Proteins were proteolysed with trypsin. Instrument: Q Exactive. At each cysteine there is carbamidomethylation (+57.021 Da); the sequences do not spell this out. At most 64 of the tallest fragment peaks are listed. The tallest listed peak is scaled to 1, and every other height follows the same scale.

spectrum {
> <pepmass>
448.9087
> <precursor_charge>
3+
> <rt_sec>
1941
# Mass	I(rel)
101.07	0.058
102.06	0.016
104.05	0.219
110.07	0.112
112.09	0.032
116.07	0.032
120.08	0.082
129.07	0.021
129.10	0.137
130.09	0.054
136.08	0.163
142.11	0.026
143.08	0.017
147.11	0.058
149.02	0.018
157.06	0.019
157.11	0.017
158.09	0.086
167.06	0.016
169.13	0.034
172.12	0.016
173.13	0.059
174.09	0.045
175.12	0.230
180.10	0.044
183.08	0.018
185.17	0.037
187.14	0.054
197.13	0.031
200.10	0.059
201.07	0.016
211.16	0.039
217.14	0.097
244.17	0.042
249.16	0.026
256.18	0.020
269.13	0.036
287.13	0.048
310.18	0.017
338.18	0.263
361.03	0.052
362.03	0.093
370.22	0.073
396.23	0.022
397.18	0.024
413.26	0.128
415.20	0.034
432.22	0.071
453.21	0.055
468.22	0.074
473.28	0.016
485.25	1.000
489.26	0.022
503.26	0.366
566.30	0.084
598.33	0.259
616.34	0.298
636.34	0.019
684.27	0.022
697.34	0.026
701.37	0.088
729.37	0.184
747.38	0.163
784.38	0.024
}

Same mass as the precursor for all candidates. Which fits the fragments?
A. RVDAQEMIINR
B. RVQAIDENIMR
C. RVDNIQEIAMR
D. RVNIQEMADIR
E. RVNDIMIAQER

The answer is E. Ion types: b and y; matched: 2 for A, 2 for B, 5 for C, 3 for D and 10 for E.

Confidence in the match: confident, 99%
Marked peaks:
| m/z | ion |
|---|---|
| 101.07 | immonium Q |
| 102.06 | immonium E |
| 104.05 | immonium M |
| 112.09 | immonium R-NH3 |
| 157.11 | y1-H2O |
| 158.09 | y1-NH3 |
| 175.12 | y1 |
| 200.10 | int(AQ) |
| 256.18 | b2 |
| 287.13 | y2-NH3 |
| 370.22 | b3 |
| 415.20 | y3-NH3 |
| 432.22 | y3 |
| 468.22 | b4-NH3 |
| 485.25 | b4 |
| 503.26 | y4 |
| 598.33 | b5 |
| 616.34 | y5 |
| 701.37 | a6 |
| 729.37 | b6 |
| 747.38 | y6 |